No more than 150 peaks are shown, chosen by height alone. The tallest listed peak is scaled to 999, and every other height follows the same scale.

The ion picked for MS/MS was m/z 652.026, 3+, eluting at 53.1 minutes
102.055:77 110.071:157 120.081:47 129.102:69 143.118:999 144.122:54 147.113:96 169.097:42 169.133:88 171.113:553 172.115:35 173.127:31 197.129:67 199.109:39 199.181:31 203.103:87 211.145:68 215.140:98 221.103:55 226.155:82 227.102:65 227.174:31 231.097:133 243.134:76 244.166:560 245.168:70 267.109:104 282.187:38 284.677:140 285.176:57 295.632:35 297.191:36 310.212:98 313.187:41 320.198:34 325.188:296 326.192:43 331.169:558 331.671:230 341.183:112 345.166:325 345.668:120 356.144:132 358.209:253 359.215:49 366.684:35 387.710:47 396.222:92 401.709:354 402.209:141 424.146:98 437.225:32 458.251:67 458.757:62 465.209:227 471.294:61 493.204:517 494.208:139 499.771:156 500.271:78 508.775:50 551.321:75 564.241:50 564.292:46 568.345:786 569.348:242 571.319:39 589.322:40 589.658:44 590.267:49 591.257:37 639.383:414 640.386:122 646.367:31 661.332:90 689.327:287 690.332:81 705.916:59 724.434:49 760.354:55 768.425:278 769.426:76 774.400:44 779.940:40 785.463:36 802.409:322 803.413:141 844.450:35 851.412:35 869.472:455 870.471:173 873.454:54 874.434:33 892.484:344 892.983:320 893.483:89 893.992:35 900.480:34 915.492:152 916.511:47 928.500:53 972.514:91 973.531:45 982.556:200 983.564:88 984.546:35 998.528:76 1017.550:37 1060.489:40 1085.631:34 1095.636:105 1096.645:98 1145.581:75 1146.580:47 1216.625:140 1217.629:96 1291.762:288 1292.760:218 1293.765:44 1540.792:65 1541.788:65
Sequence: AAPE[+14.0157]E[+14.0157]HPVLLTEAPLNPK
Match confidence: good
Also possible: n/a
Modifications: methylation on E4 and methylation on E5; Protein match: Actin-1 (ACT1, Q8I4X0); Residues: 97-114; Precursor neutral mass: 1953.056 Da; Residues the ladder does not order: A1-H6, P7-V8
Peaks accounted for: 568.345 [y5], 244.166 [y2], 869.472 [y8], 639.383 [y6], 325.188 [internal PLN], 1291.762 [y12], 768.425 [y7], 358.209 [y3], 569.348 [y5 13C], 1292.760 [y12 13C], 982.556 [y9], 870.471 [y8 13C], 110.071 [H immonium], 284.677 [y5++], 640.386 [y6 13C], 341.183 [y3-NH3], 1095.636 [y10], 310.212 [internal PVL], 1096.645 [y10 13C], 147.113 [y1], 396.222 [internal APLN], 972.514 [b9], 983.564 [y9 13C], 226.155 [y2-H2O], 102.055 [E immonium], 769.426 [y7 13C], 551.321 [y5-NH3], 245.168 [y2 13C], 129.102 [y1-H2O], 471.294 [y4], 705.916 [y13-H2O++], 285.176 [y5++ 13C], 359.215 [y3 13C], 1293.765 [y12 13C2], 326.192 [internal PLN 13C], 320.198 [y6++]

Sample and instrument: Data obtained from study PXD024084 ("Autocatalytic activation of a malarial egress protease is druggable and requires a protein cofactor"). The sample analysed here came from Plasmodium falciparum 3D7. Digestion: trypsin. Fragment spectra were generated by HCD and measured on Orbitrap Fusion Lumos.